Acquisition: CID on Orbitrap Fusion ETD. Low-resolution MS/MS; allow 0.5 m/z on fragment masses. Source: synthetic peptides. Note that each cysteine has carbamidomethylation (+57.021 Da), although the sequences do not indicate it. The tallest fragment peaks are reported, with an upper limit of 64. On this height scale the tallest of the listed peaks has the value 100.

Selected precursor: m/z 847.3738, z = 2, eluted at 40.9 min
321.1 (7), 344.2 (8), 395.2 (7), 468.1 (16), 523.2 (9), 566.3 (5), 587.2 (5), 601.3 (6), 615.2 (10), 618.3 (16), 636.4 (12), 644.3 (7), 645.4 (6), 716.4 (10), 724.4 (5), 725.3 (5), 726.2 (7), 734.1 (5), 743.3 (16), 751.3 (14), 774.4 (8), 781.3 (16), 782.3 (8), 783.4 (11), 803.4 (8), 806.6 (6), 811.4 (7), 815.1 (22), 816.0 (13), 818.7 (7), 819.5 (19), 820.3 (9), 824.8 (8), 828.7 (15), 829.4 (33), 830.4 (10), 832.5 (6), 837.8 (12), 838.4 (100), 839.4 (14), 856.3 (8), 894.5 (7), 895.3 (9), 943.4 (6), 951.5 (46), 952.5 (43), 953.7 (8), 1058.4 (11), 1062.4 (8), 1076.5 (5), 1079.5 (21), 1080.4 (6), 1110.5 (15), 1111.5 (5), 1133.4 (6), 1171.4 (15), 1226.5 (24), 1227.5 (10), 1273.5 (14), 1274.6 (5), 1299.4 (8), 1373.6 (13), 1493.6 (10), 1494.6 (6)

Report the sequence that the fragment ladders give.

For precursor m/z 847.3738 and charge 2+: neutral mass 1692.733 Da.

y series (read from the C-terminus; start 19.018, water plus a proton):
y 395.2: +376.2 = a gap (residues unknown)
y 523.2: +128.0 = K/Q
y 636.4: +113.2 = L/I
y 751.3: +114.9 = D
y 951.5: +200.2 = perhaps A + E, or L/I + S, or T + V (order unknown)
y 1079.5: +128.0 = K/Q
y 1226.5: +147.0 = F
y 1373.6: +147.1 = F
The whole peptide (MH+) lies 320.1 above the last y ion, matching a gap consistent with C(+57.02) + C(+57.02)

Starting from a proton (1.007), the b series reads from the N-terminus:
b2 321.1: +320.1 = a gap consistent with C(+57.02) + C(+57.02)
b3 468.1: +147.0 = F
b4 615.2: +147.1 = F
b5 743.3: +128.1 = K/Q
b6 856.3: +113.0 = L/I
b7 943.4: +87.1 = S
b8 1058.4: +115.0 = D
b9 1171.4: +113.0 = L/I
b10 1299.4: +128.0 = K/Q
What remains between the final b ion and the whole peptide (MH+, less water)? 376.3 = a gap (residues unknown)

Result: <320.1>FF(K/Q)LSDL(K/Q)<376.2>, incomplete where a mass is shown. Any L could be I.

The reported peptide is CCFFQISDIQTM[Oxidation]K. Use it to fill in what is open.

320.1 Da is C[Carbamidomethyl]C[Carbamidomethyl], whose residues add up to 320.061.
376.2 Da is TM[Oxidation]K, whose residues add up to 376.178.
Calculated mass 1692.731 Da; observed 1692.733 Da.

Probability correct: 99%
Assignments:
b2: 321.1
y3: 395.2
b3: 468.1
y4: 523.2
a4: 587.2
b4: 615.2
y5-H2O: 618.3
y5: 636.4
b5-H2O: 725.3
b5-NH3: 726.2
b5: 743.3
y6: 751.3
b6: 856.3
b7: 943.4
y8: 951.5
b8: 1058.4
y9-NH3: 1062.4
y9: 1079.5
y9 M+1: 1080.4
b9: 1171.4
y10: 1226.5
y10 M+1: 1227.5
b10: 1299.4
y11: 1373.6